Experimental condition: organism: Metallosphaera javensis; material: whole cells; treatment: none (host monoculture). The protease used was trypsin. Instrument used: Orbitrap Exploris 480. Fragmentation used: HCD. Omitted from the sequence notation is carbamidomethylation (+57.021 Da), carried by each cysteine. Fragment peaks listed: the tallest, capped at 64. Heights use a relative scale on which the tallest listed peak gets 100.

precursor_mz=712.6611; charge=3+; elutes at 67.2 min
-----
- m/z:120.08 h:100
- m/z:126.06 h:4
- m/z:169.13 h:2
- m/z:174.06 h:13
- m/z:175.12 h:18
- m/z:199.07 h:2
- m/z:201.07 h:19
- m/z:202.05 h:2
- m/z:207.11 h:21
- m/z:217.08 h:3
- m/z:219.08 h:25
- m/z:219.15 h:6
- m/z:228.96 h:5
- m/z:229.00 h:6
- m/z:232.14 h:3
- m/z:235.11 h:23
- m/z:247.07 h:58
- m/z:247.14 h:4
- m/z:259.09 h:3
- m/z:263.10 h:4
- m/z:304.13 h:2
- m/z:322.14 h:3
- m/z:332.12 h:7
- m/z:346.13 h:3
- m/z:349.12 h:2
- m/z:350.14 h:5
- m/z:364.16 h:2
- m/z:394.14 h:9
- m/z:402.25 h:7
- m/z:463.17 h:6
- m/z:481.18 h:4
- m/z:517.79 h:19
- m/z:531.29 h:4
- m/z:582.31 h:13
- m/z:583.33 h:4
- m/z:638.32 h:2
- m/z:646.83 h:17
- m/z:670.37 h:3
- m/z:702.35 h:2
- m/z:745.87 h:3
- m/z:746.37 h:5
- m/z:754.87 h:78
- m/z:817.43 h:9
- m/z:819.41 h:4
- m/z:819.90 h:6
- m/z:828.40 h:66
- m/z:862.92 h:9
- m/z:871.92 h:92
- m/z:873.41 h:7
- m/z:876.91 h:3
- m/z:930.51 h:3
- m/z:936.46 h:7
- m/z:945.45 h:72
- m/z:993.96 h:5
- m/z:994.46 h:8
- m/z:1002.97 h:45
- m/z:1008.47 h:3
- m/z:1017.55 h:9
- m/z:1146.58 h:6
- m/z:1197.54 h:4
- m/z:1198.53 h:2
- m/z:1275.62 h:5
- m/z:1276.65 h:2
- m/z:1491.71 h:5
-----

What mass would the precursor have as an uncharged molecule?
The m/z less the proton mass (1.00728), all multiplied by 3, is 2134.961 Da.

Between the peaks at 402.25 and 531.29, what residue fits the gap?
Delta = 129.04; match: glutamate (E) (residue mass 129.04).

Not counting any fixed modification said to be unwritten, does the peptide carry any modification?
Nope.

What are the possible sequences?
MDFSFSEEESLFRENLR (firm)

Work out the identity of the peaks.
120.08	immonium F
871.92	y14++
754.87	y12++
945.45	y15++
828.40	y13++
247.07	b2
1002.97	y16++
219.08	a2
235.11	internal FS
207.11	internal FS-CO
517.79	y8++
175.12	y1
646.83	y10++
582.31	y9++
862.92	y14-H2O++
1017.55	y8-NH3
817.43	y6-NH3
394.14	b3
994.46	y16-NH3++
936.46	y15-H2O++
332.12	internal DFS-H2O
402.25	y3
819.90	y13-NH3++
1146.58	y9-NH3
463.17	b4-H2O
1491.71	y12-NH3
993.96	y16-H2O++
746.37	y12-H2O++ isotope
350.14	internal DFS
263.10	internal DF
531.29	y4
217.08	internal SE
259.09	internal EE
322.14	internal SFS
745.87	y12-H2O++
670.37	y5-NH3
702.35	y11-H2O++
199.07	internal SE-H2O
638.32	y10-NH3++
304.13	internal SFS-H2O

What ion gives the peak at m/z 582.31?
At m/z 582.31 the ion is y9++, which denotes the last 9 residues (ESLFRENLR), charge 2+.

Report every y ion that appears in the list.
y1, y3, y4, y8, y9, y10, y12, y13, y14, y15 and y16.

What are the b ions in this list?
b2 and b3.